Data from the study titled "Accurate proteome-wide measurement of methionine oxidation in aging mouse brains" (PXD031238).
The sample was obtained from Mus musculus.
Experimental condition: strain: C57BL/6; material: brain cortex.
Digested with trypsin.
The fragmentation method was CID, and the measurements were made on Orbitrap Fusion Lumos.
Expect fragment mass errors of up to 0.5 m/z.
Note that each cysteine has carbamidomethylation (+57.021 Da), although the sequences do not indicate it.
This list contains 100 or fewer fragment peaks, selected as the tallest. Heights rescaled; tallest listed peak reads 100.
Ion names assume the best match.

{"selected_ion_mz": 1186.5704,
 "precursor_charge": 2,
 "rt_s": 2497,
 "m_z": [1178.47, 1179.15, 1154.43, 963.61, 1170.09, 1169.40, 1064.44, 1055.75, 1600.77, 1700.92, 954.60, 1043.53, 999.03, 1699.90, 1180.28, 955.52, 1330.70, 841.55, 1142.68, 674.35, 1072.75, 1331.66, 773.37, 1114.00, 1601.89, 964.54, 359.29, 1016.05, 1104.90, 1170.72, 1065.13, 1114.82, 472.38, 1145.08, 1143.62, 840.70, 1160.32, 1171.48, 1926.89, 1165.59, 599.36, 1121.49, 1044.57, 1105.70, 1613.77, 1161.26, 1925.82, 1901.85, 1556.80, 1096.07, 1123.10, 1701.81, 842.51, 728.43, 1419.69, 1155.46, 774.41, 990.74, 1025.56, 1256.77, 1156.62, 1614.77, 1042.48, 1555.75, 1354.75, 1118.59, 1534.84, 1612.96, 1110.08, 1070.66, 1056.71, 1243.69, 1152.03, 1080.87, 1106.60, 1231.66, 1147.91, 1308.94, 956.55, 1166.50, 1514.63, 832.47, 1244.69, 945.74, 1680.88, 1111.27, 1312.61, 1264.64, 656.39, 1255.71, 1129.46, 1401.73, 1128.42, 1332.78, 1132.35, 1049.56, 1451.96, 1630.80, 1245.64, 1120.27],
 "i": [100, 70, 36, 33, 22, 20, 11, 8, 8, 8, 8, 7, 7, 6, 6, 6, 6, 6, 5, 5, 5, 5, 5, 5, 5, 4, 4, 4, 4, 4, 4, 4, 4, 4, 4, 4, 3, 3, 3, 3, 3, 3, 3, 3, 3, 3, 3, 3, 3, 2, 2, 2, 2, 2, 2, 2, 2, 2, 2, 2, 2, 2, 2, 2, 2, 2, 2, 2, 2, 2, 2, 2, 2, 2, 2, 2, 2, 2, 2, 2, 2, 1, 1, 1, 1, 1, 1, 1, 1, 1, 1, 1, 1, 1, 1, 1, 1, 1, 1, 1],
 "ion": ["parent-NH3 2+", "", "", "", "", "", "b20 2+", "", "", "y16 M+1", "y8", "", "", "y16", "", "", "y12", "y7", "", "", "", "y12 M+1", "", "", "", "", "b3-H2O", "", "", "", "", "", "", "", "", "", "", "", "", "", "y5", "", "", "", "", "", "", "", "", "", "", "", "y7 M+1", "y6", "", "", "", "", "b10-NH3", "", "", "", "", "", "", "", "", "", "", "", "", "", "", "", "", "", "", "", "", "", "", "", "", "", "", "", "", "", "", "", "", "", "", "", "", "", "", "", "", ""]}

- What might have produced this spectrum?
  {"QTFAPQSGPQSSSDILEHTDVK": 0.99}

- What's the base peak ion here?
  The peak at m/z 1178.47 belongs to parent-NH3 2+, i.e. the whole peptide after loss of ammonia.

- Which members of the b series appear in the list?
  b20.